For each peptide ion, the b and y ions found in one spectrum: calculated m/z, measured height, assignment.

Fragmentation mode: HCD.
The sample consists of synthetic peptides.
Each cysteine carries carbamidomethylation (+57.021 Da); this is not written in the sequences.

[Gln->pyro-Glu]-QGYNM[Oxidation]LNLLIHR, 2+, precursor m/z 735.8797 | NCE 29
m/z 175.119 (I=43) [y1], m/z 312.178 (I=100) [y2], m/z 332.124 (I=4) [b3], m/z 425.262 (I=69) [y3],
m/z 439.782 (I=1) [y7²⁺], m/z 446.167 (I=28) [b4], m/z 513.300 (I=11) [y8²⁺], m/z 538.346 (I=49) [y4],
m/z 570.321 (I=14) [y9²⁺], m/z 593.202 (I=86) [b5], m/z 651.430 (I=31) [y5], m/z 651.853 (I=5) [y10²⁺],
m/z 706.286 (I=11) [b6], m/z 765.473 (I=56) [y6], m/z 820.329 (I=12) [b7], m/z 878.557 (I=34) [y7],
m/z 933.413 (I=35) [b8], m/z 1025.592 (I=6) [y8], m/z 1046.498 (I=4) [b9], m/z 1296.641 (I=4) [b11]

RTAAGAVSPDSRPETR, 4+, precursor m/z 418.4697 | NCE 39
m/z 175.119 (I=39) [y1], m/z 251.635 (I=5) [y4²⁺], m/z 276.167 (I=19) [y2], m/z 319.830 (I=5) [y8³⁺],
m/z 329.193 (I=9) [b3], m/z 373.201 (I=100) [y6²⁺], m/z 400.230 (I=4) [b4], m/z 430.715 (I=21) [y7²⁺],
m/z 457.252 (I=42) [b5], m/z 479.241 (I=22) [y8²⁺], m/z 502.262 (I=31) [y4], m/z 522.757 (I=24) [y9²⁺],
m/z 528.289 (I=59) [b6], m/z 572.291 (I=7) [y10²⁺], m/z 627.357 (I=11) [b7], m/z 636.321 (I=4) [y12²⁺]

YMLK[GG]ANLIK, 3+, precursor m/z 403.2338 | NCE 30
m/z 147.113 (I=96) [y1], m/z 260.197 (I=49) [y2], m/z 295.111 (I=55) [b2], m/z 373.281 (I=18) [y3],
m/z 400.753 (I=7) [y6²⁺], m/z 408.195 (I=6) [b3], m/z 457.295 (I=17) [y7²⁺], m/z 487.324 (I=23) [y4],
m/z 522.815 (I=5) [y8²⁺], m/z 558.361 (I=100) [y5], m/z 721.370 (I=7) [b5], m/z 800.499 (I=38) [y6],
m/z 913.583 (I=6) [y7]

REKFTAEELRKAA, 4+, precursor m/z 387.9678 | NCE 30
m/z 145.097 (I=39) [y3²⁺], m/z 161.092 (I=15) [y2], m/z 279.690 (I=47) [y5²⁺], m/z 281.161 (I=37) [b4²⁺],
m/z 286.151 (I=40) [b2], m/z 289.187 (I=7) [y3], m/z 331.685 (I=7) [b5²⁺], m/z 344.211 (I=17) [y6²⁺],
m/z 367.203 (I=7) [b6²⁺], m/z 379.208 (I=17) [y10³⁺], m/z 408.732 (I=51) [y7²⁺], m/z 414.246 (I=93) [b3],
m/z 420.895 (I=12) [b10³⁺], m/z 444.251 (I=100) [y8²⁺], m/z 445.288 (I=11) [y4], m/z 463.593 (I=13) [b11³⁺],
m/z 487.272 (I=27) [b12³⁺], m/z 494.775 (I=94) [y9²⁺], m/z 496.246 (I=7) [b8²⁺], m/z 558.372 (I=24) [y5],
m/z 561.314 (I=12) [b4], m/z 568.309 (I=10) [y10²⁺], m/z 687.415 (I=38) [y6], m/z 816.457 (I=56) [y7],
m/z 887.495 (I=17) [y8]

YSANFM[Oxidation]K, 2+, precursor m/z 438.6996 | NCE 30
m/z 147.113 (I=10) [y1], m/z 251.103 (I=25) [b2], m/z 294.148 (I=33) [y2], m/z 441.217 (I=26) [y3],
m/z 555.260 (I=26) [y4], m/z 626.297 (I=69) [y5], m/z 713.329 (I=100) [y6]